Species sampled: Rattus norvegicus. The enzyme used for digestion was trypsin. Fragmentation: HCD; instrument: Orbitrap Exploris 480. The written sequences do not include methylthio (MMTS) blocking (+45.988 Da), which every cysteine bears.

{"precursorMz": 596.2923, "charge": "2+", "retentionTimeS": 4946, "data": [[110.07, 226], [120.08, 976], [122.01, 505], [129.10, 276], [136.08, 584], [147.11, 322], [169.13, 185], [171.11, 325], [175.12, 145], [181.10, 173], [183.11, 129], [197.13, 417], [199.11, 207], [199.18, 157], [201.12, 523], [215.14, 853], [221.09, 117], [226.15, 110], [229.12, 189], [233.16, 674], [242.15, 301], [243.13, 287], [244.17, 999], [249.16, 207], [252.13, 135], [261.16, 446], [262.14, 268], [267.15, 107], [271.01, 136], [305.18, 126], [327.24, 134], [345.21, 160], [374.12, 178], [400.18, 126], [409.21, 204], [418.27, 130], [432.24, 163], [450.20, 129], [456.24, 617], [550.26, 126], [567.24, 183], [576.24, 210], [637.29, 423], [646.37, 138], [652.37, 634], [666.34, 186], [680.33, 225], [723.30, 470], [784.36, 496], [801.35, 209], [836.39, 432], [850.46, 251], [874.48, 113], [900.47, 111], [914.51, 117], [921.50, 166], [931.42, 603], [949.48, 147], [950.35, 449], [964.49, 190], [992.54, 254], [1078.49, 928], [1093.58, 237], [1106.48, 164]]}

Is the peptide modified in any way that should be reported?
No, none to report.

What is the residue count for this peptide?
10 residues long.

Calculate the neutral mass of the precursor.
Using (m/z − 1.00728) × 2, the mass is 1190.570 Da.

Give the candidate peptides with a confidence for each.
1. FLFFSSSSNR (very strong, 99%)

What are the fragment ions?
120.08 is F immonium, 175.12 is y1, 233.16 is a2, 261.16 is b2, 550.26 is y5, 637.29 is y6, 784.36 is y7, 931.42 is y8

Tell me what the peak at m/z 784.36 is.
The annotation at m/z 784.36 is y7, which stands for the last 7 residues (FSSSSNR), charge 1+.

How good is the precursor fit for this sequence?
The calculated value is m/z 596.2933, and the resulting error is -1.7 ppm.

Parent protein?
Complement component C7 (C7, A0ABK0M8W6), residues 202 to 211.